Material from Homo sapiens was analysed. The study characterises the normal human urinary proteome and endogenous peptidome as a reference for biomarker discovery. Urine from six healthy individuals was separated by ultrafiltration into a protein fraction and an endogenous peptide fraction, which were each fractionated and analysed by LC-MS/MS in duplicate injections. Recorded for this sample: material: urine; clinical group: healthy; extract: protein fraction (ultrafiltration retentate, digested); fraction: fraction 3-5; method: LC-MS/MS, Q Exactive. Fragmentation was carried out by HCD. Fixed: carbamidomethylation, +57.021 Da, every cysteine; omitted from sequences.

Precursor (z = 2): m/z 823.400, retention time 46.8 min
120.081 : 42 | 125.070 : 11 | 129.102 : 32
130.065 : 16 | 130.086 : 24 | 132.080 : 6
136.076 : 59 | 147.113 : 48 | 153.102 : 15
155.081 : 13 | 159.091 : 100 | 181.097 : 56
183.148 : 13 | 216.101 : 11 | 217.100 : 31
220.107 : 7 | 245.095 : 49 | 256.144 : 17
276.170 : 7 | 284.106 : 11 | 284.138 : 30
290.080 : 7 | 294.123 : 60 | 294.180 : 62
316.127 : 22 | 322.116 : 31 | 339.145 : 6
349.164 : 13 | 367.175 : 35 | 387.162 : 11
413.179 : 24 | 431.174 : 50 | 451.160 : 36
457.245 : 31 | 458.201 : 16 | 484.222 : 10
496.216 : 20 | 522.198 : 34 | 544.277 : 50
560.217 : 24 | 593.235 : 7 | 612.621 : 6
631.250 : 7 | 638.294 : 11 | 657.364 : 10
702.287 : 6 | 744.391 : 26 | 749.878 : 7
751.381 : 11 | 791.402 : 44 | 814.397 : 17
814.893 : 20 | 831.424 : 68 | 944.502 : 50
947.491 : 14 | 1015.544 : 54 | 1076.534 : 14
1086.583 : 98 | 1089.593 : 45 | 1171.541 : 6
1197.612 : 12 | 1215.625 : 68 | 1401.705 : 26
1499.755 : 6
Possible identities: {"M[+15.9949]PWEAALSSLSYFK": "99%"}
Molecular formula: C77H112N16O22S; Bond coverage: 13 of 13; Protein: Aminopeptidase N (ANPEP, P15144); Residues: 693-706; Residues the ladder does not order: none
Fragment assignments: Imm-W (159.091), y10 (1086.583), y7 (831.424), y11 (1215.625), y2 (294.180), Imm-Y (136.076), b2-CH4SO (181.097), y9 (1015.544), b3 (431.174), y8 (944.502), y4 (544.277), b2 (245.095), y1 (147.113), p-CH4SO²⁺ (791.402), Imm-F (120.081), b3-CH4SO (367.175), y1-H2O (129.102), a2 (217.100), y3 (457.245), int PW (284.138), y6 (744.391), y12 (1401.705), int PWE (413.179), b4 (560.217), y1-NH3 (130.086), int WE (316.127), b4-CH4SO (496.216), p-NH3²⁺ (814.893), int PW-CO (256.144), p-H2O²⁺ (814.397), int WEAA (458.201), y11-H2O (1197.612), b7-CH4SO (751.381), b6-CH4SO (638.294), y5 (657.364), int PWEA (484.222), b5 (631.250), y13²⁺ (749.878), y2-H2O (276.170), b6 (702.287), b11-H2O (1171.541)